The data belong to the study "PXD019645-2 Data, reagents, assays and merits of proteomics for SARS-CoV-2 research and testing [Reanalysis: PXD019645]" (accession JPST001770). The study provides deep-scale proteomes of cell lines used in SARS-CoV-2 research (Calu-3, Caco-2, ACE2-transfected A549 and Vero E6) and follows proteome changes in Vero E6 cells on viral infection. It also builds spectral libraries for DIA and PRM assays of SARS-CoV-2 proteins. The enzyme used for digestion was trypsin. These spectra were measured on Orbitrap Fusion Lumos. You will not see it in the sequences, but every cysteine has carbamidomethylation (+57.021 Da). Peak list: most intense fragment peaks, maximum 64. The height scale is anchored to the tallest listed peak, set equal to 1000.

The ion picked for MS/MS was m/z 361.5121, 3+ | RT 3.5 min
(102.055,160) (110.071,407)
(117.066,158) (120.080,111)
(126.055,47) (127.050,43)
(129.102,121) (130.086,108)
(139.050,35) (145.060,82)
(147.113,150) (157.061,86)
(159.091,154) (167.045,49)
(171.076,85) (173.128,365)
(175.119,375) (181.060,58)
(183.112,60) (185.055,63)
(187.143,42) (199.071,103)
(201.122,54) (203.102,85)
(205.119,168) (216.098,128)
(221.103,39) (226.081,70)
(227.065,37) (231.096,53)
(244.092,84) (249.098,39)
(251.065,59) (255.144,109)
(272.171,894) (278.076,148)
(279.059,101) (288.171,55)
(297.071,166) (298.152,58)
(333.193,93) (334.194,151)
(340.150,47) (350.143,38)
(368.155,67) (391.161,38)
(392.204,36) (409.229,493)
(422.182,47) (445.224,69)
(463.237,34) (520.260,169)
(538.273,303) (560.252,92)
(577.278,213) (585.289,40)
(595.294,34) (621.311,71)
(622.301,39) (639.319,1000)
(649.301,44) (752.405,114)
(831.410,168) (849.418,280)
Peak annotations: 175.119 is y1 +R, 272.171 is y2 +P, 409.229 is y3 +H, 205.119 is y3^2, 538.273 is y4 +E, 639.319 is y5 +T, 752.405 is y6 +L, 244.092 is b2 +NE, 255.144 is y2-NH3, 392.204 is y3-NH3, 520.260 is y4-H2O, 621.311 is y5-H2O, 226.081 is b2-H2O, 227.065 is b2-NH3, 216.098 is a2, 173.128 is int(SL-CO), 183.112 is int(SL-H2O), 201.122 is int(SL), 203.102 is int(TE-CO), 231.096 is int(TE), 350.143 is int(TEH-H2O), 368.155 is int(TEH), 102.055 is immonium E, 110.071 is immonium H
Interpretation: NESLTEHPR (high, 99%)
PTMs: none
Cleavages seen: 7 of 8
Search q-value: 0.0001
Residues whose order the peaks leave open: N1-E2